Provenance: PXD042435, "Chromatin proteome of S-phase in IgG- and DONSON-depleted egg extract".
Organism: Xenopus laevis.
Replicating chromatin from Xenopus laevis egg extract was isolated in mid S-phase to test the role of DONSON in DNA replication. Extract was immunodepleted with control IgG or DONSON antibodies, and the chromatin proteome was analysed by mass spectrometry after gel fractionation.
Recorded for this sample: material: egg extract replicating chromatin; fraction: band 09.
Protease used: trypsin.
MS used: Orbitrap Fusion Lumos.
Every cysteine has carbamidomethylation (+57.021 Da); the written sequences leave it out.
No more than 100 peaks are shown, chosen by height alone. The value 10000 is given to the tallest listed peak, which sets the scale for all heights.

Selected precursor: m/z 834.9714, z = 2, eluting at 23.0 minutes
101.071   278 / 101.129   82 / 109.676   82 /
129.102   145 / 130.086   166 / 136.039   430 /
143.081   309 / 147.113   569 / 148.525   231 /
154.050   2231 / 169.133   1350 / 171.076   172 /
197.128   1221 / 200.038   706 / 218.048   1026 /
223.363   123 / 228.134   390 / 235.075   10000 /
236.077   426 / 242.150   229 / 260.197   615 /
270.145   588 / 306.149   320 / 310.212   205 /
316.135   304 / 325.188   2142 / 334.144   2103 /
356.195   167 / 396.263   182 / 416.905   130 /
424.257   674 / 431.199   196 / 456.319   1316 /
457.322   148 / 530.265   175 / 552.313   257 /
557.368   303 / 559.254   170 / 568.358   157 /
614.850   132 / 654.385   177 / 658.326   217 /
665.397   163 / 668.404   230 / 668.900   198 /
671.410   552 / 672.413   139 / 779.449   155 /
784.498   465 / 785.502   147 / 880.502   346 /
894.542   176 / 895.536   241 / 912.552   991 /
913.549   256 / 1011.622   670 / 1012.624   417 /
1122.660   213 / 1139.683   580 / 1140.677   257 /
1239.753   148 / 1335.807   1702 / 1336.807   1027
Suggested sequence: SM[+15.9949]VPVQVQINTPVIK
Probability: 0.99
Other candidates: none
Calculated monoisotopic mass: 1667.9280 Da; Precursor error: +0.1 ppm; Explained intensity: 83%; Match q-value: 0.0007; Precursor neutral mass: 1667.928 Da; Residues whose order the peaks leave open: S1-M2, P12-V13
Peak annotations: Imm-Q 101.071 | y1-H2O 129.102 | y1-NH3 130.086 | y1 147.113 | internal VP-CO 169.133 | b2-CH4SO 171.076 | internal VP 197.128 | internal VQ 228.134 | b2 235.075 | b2 13C 236.077 | internal QI 242.150 | y2 260.197 | b3-CH4SO 270.145 | a3 306.149 | internal PVI 310.212 | b3-H2O 316.135 | internal PVQ 325.188 | b3 334.144 | internal QVQ 356.195 | internal VPVQ 424.257 | b4 431.199 | y4 456.319 | y4 13C 457.322 | b5 530.265 | internal PVQVQ 552.313 | y5 557.368 | y6-NH3 654.385 | b6 658.326 | internal PVQVQI 665.397 | y12++ 668.404 | y12++ 13C 668.900 | y6 671.410 | y6 13C 672.413 | y7 784.498 | y7 13C 785.502 | y8-H2O 894.542 | y8-NH3 895.536 | y8 912.552 | y8 13C 913.549 | y9 1011.622 | y9 13C 1012.624 | y10-NH3 1122.660 | y10 1139.683 | y10 13C 1140.677 | y12 1335.807 | y12 13C 1336.807